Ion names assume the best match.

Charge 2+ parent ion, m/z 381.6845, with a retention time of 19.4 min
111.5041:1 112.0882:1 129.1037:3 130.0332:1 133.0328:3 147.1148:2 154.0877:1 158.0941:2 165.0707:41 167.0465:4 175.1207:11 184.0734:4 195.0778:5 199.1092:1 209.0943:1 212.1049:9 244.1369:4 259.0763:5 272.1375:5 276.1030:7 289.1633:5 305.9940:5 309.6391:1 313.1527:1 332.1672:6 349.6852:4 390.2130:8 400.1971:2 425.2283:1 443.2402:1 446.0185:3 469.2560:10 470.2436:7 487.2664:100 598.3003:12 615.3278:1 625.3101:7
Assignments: 175.1207 -> y1; 289.1633 -> y2; 390.2130 -> y3; 487.2664 -> y4; 244.1369 -> y4²⁺; 615.3278 -> y5; 276.1030 -> b2; 158.0941 -> y1-NH3; 272.1375 -> y2-NH3; 469.2560 -> y4-H2O; 470.2436 -> y4-NH3; 598.3003 -> y5-NH3; 212.1049 -> b2-CH4SO; 259.0763 -> b2-NH3; 349.6852 -> precursor-CH4SO²⁺; 199.1092 -> int PT; 313.1527 -> int PTN; 112.0882 -> immonium R-NH3
Suggested sequence: M[+15.9949]QPTNR (very strong)
Mods: oxidation on M1
Mass error: +7.1 ppm
Bond coverage: 5 of 5
Taxon: Homo sapiens
Measured neutral mass: 761.354 Da

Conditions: Species of origin: Homo sapiens. The protease used was trypsin. Ions fragmented via HCD.